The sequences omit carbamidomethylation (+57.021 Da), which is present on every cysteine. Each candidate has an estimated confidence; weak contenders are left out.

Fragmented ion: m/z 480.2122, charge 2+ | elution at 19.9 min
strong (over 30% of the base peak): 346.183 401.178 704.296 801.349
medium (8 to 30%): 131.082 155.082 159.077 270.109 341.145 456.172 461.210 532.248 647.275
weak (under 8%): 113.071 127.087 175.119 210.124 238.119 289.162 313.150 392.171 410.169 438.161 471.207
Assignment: GTPGDADGGGR
Certainty: 99%
Not ruled out: nothing close
Molecular formula: C36H58N14O17
Calculated mass: 958.4104 Da
Precursor error: -0.6 ppm
Intensity explained: 98%
Protein match: Interleukin-36 gamma (IL36G, Q9NZH8)
Protein's organism: Homo sapiens
Neutral mass: 958.410 Da
Residues whose order the peaks leave open: G1-T2
Peak identities: [(401.178, "y9(2+)"), (346.183, "y4"), (704.296, "y8"), (801.349, "y9"), (532.248, "y6"), (647.275, "y7"), (270.109, "internal PGD"), (456.172, "internal PGDAD"), (461.210, "y5"), (159.077, "b2"), (155.082, "internal PG"), (131.082, "a2"), (341.145, "internal PGDA"), (471.207, "precursor-H2O(2+)"), (238.119, "b3-H2O"), (313.150, "b4"), (127.087, "internal PG-CO"), (410.169, "b5-H2O"), (392.171, "y9-H2O(2+)"), (289.162, "y3"), (175.119, "y1")]

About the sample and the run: Sample from Homo sapiens. The sample was digested using trypsin. Spectra were acquired by HCD fragmentation.